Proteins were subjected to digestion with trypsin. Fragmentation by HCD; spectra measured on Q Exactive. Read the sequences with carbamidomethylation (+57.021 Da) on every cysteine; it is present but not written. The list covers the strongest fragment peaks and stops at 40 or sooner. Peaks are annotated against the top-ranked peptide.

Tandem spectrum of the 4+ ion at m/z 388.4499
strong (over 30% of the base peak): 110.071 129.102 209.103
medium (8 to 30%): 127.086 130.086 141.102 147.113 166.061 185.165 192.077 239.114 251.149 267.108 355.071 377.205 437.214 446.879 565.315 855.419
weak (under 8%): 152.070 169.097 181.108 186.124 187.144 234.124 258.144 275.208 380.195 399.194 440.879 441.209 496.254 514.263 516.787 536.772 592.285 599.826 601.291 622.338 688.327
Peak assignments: 147.11: y1 +K; 377.21: y3 +TE; 514.26: y4 +H; 536.77: y9++; 601.29: y10++ +E; 446.88: y11+++ +H; 129.10: y1-H2O; 130.09: y1-NH3; 258.14: y2-H2O; 496.25: y4-H2O; 592.29: y10-H2O++; 185.17: a2; 239.11: internal HT; 251.15: internal LH; 267.11: internal HE; 380.20: internal LHE; 437.21: internal LHEG; 110.07: Imm-H
Candidates, best first:
- VLHEGLHNHHTEK (0.99)
Modified residues: none
Theoretical neutral mass: 1549.7750 Da
Precursor error: -2.9 ppm
Backbone bonds with an ion: 6 of 12
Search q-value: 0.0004
Precursor neutral mass: 1549.770 Da
Order not shown by the fragments: V1-L2, G5-H9, T11-E12